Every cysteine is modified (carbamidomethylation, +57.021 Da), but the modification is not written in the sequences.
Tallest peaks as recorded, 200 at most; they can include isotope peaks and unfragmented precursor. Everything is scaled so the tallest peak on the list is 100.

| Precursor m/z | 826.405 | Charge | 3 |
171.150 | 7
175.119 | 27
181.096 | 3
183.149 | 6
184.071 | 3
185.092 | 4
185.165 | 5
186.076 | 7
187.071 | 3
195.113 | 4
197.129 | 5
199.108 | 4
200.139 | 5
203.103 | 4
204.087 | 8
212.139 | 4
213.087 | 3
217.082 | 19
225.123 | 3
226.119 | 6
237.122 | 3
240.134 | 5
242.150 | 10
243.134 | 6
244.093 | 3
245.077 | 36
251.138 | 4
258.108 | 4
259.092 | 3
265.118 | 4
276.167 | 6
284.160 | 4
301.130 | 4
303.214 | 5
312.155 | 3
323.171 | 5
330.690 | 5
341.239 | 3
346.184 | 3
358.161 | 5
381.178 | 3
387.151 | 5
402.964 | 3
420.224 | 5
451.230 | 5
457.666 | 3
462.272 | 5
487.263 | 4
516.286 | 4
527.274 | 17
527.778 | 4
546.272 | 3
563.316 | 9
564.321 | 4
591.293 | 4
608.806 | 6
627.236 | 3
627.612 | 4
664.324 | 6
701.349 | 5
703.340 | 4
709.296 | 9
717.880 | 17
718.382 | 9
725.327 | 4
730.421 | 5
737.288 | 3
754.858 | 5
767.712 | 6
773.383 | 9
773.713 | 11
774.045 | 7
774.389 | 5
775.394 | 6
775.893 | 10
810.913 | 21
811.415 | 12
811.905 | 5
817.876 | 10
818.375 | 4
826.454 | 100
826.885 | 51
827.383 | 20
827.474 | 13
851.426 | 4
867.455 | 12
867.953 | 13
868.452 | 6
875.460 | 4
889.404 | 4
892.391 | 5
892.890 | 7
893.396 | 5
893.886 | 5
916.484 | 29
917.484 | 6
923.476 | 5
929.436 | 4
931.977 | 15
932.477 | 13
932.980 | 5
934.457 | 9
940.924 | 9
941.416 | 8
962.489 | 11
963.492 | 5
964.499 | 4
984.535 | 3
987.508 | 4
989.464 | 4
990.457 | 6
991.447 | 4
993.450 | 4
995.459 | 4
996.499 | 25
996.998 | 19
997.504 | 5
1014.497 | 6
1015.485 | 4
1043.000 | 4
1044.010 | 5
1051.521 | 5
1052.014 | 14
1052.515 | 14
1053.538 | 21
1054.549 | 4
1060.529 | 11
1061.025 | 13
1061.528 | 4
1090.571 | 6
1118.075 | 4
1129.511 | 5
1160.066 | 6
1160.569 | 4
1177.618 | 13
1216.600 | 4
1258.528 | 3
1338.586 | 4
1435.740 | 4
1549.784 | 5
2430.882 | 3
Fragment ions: 175.12 = y1+, 217.08 = a2+, 244.09 = internal-AN[Deamidated]G, 245.08 = b2+, 303.21 = y2+, 358.16 = b3+, 387.15 = internal-QEE, 717.88 = y13++, 718.38 = y13++ M+1, 775.39 = y14++, 775.89 = y14++ M+1, 810.91 = y15++, 811.42 = y15++ M+1, 867.46 = y16++, 867.95 = y16++ M+1, 868.45 = y16++ M+2, 875.46 = y7+, 931.98 = y17++, 932.48 = y17++ M+1, 932.98 = y17++ M+2, 962.49 = y8+, 963.49 = y8+ M+1, 964.50 = y8+ M+2, 996.50 = y18++, 997.00 = y18++ M+1, 997.50 = y18++ M+2, 1051.52 = y19-H2O++, 1052.01 = y19-NH3++, 1052.52 = y19-NH3++ M+1, 1060.53 = y19++, 1061.03 = y19++ M+1, 1061.53 = y19++ M+2, 1177.62 = y10+, 1549.78 = y14+
Assignment: DELQEEIAN[Deamidated]GTVSKSSLNEEKR, 0.98
Mods: deamidation on N9
Calculated monoisotopic mass: 2476.1929 Da
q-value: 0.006
Residues whose order the peaks leave open: D1-E2, G10-V12, S13-K14, S16-E20

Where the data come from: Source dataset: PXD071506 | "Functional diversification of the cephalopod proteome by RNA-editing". The study covers Homo sapiens and Doryteuthis pealeii. The digestion used trypsin. Fragmentation was carried out by HCD, with Orbitrap Exploris 480 as the instrument.